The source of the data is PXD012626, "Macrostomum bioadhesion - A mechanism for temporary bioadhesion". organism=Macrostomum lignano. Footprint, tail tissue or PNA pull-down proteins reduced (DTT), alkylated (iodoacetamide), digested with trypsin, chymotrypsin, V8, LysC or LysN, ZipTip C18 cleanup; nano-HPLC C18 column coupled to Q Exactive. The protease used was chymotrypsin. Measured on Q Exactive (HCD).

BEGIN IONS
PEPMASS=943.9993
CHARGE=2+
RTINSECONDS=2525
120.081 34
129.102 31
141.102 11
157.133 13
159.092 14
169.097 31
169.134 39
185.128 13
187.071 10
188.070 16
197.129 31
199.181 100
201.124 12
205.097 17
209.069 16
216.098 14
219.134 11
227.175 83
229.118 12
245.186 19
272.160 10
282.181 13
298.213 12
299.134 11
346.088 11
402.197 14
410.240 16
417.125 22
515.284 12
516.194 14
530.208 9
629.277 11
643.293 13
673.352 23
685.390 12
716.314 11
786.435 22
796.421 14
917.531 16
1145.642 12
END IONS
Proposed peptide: ILADDDVEVTGDKISAIL (strong, 90%)
PTMs: none
Explained intensity: 39%
Bond coverage: 6 of 17
Observed mass: 1885.984 Da
Residues whose order the peaks leave open: E8-V9, T10-A16
Fragment matches: 245.19 y2 | 917.53 y9 | 1145.64 y11 | 227.18 b2 | 298.21 b3 | 643.29 b6 | 199.18 a2 | 272.16 int(ISA) | 346.09 int(DDD) | 402.20 int(TGDK) | 417.13 int(ADDD)